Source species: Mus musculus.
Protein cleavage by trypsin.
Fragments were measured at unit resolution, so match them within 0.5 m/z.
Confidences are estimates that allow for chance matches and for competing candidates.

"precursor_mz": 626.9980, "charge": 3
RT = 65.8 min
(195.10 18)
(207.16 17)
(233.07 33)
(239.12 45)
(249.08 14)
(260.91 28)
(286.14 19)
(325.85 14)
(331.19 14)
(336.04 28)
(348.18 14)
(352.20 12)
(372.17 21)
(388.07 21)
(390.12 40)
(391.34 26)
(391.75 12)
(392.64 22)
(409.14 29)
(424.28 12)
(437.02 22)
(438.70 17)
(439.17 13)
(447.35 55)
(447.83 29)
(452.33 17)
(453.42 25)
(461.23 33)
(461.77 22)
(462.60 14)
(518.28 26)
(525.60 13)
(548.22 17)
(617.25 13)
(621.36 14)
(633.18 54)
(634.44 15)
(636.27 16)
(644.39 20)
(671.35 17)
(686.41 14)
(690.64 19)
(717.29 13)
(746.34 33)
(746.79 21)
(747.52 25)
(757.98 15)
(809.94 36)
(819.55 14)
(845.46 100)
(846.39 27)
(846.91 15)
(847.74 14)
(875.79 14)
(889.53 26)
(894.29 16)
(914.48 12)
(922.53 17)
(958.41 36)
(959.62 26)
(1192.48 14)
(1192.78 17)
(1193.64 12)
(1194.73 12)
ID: IFTHSTPHIVLNEGSAR
Probability correct: 99%
Modified residues: none; Calculated monoisotopic mass: 1877.9748 Da; Precursor error: -1.4 ppm; Matched intensity: 33%; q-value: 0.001; Protein match: BPI fold-containing family B member 1 (Bpifb1, Q61114); Protein positions: 339-355; Taxon: Mus musculus
Explained peaks:
m/z 845.46: y8
m/z 633.18: y6
m/z 390.12: y4
m/z 958.41: y9
m/z 809.94: y15++
m/z 233.07: a2
m/z 461.23: b8++
m/z 746.34: y7
m/z 846.39: y8 isotope
m/z 392.64: b7++
m/z 690.64: y13++
m/z 452.33: b8-H2O++
m/z 548.22: y10++
m/z 1192.48: y11